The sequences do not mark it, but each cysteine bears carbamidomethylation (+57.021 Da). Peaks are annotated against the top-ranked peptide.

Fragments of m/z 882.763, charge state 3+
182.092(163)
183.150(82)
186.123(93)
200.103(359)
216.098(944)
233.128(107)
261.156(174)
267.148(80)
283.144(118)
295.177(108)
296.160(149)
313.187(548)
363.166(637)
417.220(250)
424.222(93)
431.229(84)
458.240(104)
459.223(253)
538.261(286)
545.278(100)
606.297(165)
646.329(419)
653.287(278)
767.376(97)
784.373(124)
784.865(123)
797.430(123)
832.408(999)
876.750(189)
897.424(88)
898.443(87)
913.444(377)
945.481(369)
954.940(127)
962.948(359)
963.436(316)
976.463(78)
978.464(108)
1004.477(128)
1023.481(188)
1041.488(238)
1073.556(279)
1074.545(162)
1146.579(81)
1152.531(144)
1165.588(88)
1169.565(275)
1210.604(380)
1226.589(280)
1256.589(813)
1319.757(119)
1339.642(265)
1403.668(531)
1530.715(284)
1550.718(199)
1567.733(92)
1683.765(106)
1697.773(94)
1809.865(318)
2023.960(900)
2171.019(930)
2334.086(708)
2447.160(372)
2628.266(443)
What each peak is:
mz,ion
417.220,y4
545.278,y5 +Q
646.329,y6 +T
832.408,y7 +W
945.481,y8 +I
1073.556,y9 +Q
1210.604,y10 +H
1339.642,y11 +E
1567.733,y13 +NN
784.373,y13++
1809.865,y15 +IE
962.948,y16++ +D
2023.960,y17 +V
2171.019,y18 +F
2334.086,y19 +Y
2447.160,y20 +L
200.103,b2 +QA
313.187,b3 +L
1550.718,y13-NH3
182.092,b2-H2O
295.177,b3-H2O
296.160,b3-NH3
458.240,b4-H2O
459.223,b4-NH3
606.297,b5-NH3
1683.765,b14-H2O
876.750,prec-H2O+++
424.222,int LYF
First choice: QALYFVDIENNEHQIWTQGQGR
Estimated probability: 99%
PTMs: none
Calculated monoisotopic mass: 2645.2623 Da
From protein: Aminopeptidase N (SAMN05444388_11055, A0A1M5SNZ2)
Taxon: Flavobacterium johnsoniae
Observed mass: 2645.267 Da
Stretches of unproven order: Q1-A2, I8-E9, G19-R22

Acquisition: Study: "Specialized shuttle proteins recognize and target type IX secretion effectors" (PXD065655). In terms of species, the sample is from Flavobacterium johnsoniae. Digestion enzyme: trypsin. The measurements were made on Q Exactive Plus. Fragment m/z values are singly charged equivalents where a charge could be assigned, and as recorded otherwise.